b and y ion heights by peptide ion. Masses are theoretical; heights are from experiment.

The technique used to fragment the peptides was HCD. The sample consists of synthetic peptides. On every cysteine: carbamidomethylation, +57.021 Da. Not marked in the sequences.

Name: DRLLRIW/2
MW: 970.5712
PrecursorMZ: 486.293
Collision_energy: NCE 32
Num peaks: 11
205.097 14 y1
272.135 6 b2
318.181 6 y2
327.706 25 b5^2
384.248 3 b6^2
385.219 2 b3
428.779 100 y6^2
474.282 7 y3
498.303 5 b4
587.366 15 y4
700.450 24 y5

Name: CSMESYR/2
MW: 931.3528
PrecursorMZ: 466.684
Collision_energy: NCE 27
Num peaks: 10
175.119 12 y1
248.070 33 b2
338.182 7 y2
343.152 5 y5^2
379.110 8 b3
425.214 42 y3
508.153 3 b4
554.257 62 y4
685.297 100 y5
772.329 51 y6

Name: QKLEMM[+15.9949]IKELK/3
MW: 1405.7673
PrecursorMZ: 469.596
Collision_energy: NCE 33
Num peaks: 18
147.113 73 y1
257.161 2 b2
259.171 4 y4^2
260.197 100 y2
315.713 9 y5^2
370.245 2 b3
389.239 27 y3
454.751 22 y7^2
517.334 82 y4
519.272 20 y8^2
575.814 50 y9^2
630.419 41 y5
630.838 7 b10^2
639.862 9 y10^2
777.363 2 b6
890.447 6 b7
908.494 12 y7
1037.537 3 y8

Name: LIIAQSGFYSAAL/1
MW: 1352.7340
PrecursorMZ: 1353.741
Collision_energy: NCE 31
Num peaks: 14
203.139 5 y2
227.175 100 b2
340.259 65 b3
361.208 3 y4
411.297 47 b4
539.355 25 b5
626.387 20 b6
683.409 19 b7
830.477 26 b8
943.452 4 y9
993.540 10 b9
1080.572 5 b10
1151.609 3 b11
1222.647 2 b12

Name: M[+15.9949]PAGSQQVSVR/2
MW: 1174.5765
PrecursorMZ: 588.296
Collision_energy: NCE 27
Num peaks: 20
175.119 15 y1
245.095 45 b2
274.187 7 y2
316.133 32 b3
358.706 2 y6^2
361.219 44 y3
373.154 6 b4
402.222 1 y7^2
430.733 1 y8^2
460.186 4 b5
460.288 24 y4
466.251 8 y9^2
514.778 59 y10^2
716.405 19 y6
803.437 21 y7
815.372 4 b8
860.458 100 y8
902.404 1 b9
931.496 57 y9
1028.548 25 y10

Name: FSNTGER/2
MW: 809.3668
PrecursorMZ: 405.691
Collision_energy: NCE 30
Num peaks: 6
175.119 25 y1
235.108 14 b2
361.183 16 y3
462.231 26 y4
576.274 79 y5
663.306 100 y6

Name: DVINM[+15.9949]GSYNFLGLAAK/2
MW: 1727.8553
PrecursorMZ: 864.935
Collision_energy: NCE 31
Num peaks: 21
147.113 19 y1
215.103 61 b2
218.150 29 y2
289.187 48 y3
328.187 16 b3
402.271 15 y4
442.230 14 b4
459.293 67 y5
572.377 33 y6
589.265 12 b5
644.324 8 y12^2
701.345 9 y13^2
719.445 26 y7
757.887 3 y14^2
833.488 38 y8
996.551 42 y9
1083.583 28 y10
1140.605 100 y11
1157.493 3 b10
1287.640 21 y12
1401.683 20 y13

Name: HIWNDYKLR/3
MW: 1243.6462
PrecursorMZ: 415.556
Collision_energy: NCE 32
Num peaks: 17
175.119 54 y1
208.653 3 y3^2
251.150 51 b2
288.203 70 y2
290.184 26 y4^2
347.698 3 y5^2
404.719 2 y6^2
416.298 100 y3
437.230 7 b3
497.759 5 y7^2
551.273 10 b4
579.361 20 y4
666.299 18 b5
694.388 12 y5
808.431 20 y6
957.458 2 b7
994.510 4 y7

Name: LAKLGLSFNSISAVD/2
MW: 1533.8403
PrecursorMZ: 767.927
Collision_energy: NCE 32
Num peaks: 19
134.045 10 y1
185.128 23 b2
233.113 100 y2
313.223 15 b3
391.182 9 y4
426.307 30 b4
483.329 16 b5
516.298 24 b10^2
572.840 6 b11^2
596.413 21 b6
616.356 11 b12^2
651.874 8 b13^2
683.445 14 b7
830.513 19 b8
944.556 18 b9
1031.588 25 b10
1144.672 15 b11
1231.704 12 b12
1302.742 32 b13

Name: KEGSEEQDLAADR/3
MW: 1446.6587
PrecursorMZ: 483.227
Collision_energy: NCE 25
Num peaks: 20
175.119 6 y1
216.614 4 y4^2
258.145 2 b2
273.156 7 y5^2
290.146 6 y2
315.166 2 b3
330.645 5 b6^2
361.183 47 y3
394.675 5 b7^2
402.198 3 b4
432.220 100 y4
452.188 22 b8^2
508.730 4 b9^2
531.241 12 b5
544.249 1 b10^2
545.304 20 y5
660.331 23 y6
788.342 4 b7
903.369 23 b8
1016.453 2 b9

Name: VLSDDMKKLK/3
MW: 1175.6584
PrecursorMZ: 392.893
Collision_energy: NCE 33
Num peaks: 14
147.113 100 y1
213.160 25 b2
260.197 39 y2
324.217 16 y5^2
381.731 14 y6^2
388.292 43 y3
439.244 18 y7^2
482.760 59 y8^2
516.387 37 y4
539.302 15 y9^2
647.427 30 y5
762.454 37 y6
877.481 29 y7
964.513 27 y8